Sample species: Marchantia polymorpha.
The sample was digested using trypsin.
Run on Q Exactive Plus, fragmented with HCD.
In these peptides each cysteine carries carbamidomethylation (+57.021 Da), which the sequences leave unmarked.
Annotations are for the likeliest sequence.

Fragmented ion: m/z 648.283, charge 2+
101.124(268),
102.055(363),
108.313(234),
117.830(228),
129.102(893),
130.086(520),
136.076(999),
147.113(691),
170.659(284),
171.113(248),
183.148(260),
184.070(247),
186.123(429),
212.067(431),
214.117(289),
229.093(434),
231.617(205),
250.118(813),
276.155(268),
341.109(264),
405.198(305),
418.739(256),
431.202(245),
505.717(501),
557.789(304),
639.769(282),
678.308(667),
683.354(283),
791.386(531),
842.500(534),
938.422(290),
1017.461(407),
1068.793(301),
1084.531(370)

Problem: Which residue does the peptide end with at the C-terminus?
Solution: K, lysine.

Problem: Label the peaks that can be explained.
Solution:
147.113	y1
276.155	y2
405.198	y3
678.308	y5
791.386	y6
938.422	y7
229.093	b2
129.102	y1-H2O
130.086	y1-NH3
212.067	b2-NH3
341.109	b3-NH3
639.769	prec-NH3 2+
102.055	imm E

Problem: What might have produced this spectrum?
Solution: NNEM[+15.9949]LSWEEK
Est. probability: 0.99
Other possibilities: -

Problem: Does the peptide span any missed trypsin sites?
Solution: The peptide contains none.